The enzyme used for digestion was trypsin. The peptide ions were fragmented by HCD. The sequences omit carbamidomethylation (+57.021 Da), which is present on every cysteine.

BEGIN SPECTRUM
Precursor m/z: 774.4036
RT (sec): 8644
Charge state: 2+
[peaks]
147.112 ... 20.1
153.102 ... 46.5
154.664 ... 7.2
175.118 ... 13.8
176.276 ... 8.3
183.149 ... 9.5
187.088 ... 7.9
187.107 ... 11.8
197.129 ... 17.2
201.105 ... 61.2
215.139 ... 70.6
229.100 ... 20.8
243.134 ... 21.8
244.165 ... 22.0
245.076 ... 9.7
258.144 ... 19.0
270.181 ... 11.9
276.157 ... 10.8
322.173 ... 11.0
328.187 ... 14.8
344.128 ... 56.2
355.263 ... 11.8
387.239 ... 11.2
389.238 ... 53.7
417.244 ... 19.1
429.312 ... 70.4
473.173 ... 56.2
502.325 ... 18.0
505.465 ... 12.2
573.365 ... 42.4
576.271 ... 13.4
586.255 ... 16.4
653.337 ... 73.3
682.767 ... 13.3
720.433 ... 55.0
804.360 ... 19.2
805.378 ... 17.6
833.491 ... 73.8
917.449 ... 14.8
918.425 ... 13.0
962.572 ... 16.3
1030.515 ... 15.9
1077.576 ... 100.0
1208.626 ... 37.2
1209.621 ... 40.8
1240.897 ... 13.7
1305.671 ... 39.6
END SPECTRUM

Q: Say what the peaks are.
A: 1077.576 (y9), 653.337 (y11²⁺), 215.139 (a2), 201.105 (PM-CO internal), 344.128 (PMD internal), 473.173 (PMDE internal), 720.433 (y6), 389.238 (y3), 573.365 (y5), 1209.621 (y10+i), 1305.671 (y11), 1208.626 (y10), 243.134 (b2), 229.100 (PM internal), 147.112 (y1), 258.144 (y2-H2O), 502.325 (y4), 586.255 (b5), 962.572 (y8), 322.173 (b3-H2O), 276.157 (y2), 245.076 (DE internal)

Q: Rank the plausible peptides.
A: ELPMDEIFAILEK
ID confidence: 99%

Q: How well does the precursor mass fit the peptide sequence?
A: Error -1.7 ppm vs. calculated m/z 774.4049.

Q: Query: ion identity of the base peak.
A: The annotation at m/z 1077.576 is y9, which stands for the last 9 residues (DEIFAILEK), charge 1+.

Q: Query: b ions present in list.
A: b2 and b5.

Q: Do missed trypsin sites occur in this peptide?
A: No missed cleavages.